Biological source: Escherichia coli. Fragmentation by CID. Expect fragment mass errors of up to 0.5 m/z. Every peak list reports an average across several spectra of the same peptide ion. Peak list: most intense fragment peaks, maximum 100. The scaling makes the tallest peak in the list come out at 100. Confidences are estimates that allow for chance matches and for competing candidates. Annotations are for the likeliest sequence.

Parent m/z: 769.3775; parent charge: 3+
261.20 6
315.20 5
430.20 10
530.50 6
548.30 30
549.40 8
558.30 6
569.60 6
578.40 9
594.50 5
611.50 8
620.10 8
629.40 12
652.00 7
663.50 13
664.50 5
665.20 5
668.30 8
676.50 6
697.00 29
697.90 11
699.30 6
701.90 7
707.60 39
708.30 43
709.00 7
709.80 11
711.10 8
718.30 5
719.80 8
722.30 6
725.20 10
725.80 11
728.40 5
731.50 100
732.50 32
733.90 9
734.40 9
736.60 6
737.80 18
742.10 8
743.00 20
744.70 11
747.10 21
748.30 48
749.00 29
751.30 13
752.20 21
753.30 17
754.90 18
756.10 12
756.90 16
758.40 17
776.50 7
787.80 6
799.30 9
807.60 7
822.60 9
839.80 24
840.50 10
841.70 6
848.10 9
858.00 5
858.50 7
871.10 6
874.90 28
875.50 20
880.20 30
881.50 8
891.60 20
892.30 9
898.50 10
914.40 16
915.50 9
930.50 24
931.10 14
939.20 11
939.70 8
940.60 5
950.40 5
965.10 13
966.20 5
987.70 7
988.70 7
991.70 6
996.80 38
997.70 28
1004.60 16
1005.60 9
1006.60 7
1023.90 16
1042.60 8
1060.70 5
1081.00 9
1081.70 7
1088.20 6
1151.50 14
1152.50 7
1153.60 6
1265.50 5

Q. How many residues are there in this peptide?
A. It contains 21 residues.

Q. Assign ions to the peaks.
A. {"y(2)": 261.20, "y(5)": 548.30, "y(6)": 663.50, "y(7)": 776.50, "y(8)": 891.60, "y(9)": 1004.60, "y(10)": 1151.50, "y(12)(2+)": 697.00, "y(15)(2+)": 839.80, "y(16)(2+)": 874.90, "y(17)(2+)": 939.20, "y(18)(2+)": 996.80, "y(19)(2+)": 1060.70, "y(19)(3+)": 707.60, "y(20)(3+)": 731.50, "b(3)": 315.20, "b(4)": 430.20, "b(5)": 558.30, "b(6)": 629.40, "b(8)": 799.30, "b(9)": 914.40, "b(10)": 1042.60, "b(11)(2+)": 578.40, "b(12)(2+)": 652.00, "b(13)(2+)": 708.30, "b(15)(2+)": 822.60, "b(16)(2+)": 880.20, "b(19)(2+)": 1023.90, "b(20)(2+)": 1081.00, "y(7)-H2O": 758.40, "b(7)-H2O": 668.30, "y(5) iso1": 549.40, "y(6) iso1": 664.50, "b(9) iso1": 915.50, "y(9) iso1": 1005.60, "y(10) iso1": 1152.50}

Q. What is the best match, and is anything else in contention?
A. DAKDQAGIDKIM[+15.9949]IDLDGTENK
Probability correct: 0.99
Alternative assignments: nothing close